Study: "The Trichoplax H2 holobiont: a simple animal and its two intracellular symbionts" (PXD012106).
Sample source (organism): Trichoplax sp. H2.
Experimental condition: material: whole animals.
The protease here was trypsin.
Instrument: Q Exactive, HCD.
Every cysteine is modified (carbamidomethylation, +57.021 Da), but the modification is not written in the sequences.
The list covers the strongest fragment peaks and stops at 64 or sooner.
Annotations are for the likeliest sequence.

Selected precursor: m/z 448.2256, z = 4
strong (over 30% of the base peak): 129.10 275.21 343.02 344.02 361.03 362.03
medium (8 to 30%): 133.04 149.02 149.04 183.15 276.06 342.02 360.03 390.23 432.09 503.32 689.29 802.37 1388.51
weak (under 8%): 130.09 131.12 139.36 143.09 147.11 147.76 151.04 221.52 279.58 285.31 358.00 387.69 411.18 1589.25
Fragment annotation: 147.11 is y1+ | 275.21 is y2+ | 390.23 is y3+ | 503.32 is y4+ | 411.18 is b3+ | 689.29 is b5+ | 802.37 is b6+ | 129.10 is y1-H2O+ | 130.09 is y1-NH3+ | 133.04 is a1+
Sequence: CLHMFLCDPILDKK
Certainty: confident
Modified residues: only the fixed ones
Molecular formula: C79H128N20O21S3
Calculated monoisotopic mass: 1788.8725 Da
Precursor error: +0.4 ppm
Share of listed intensity explained: 30%
Backbone bonds with an ion: 7 of 13
Precursor neutral mass: 1788.873 Da
Order not shown by the fragments: C1-H3, M4-F5, C7-I10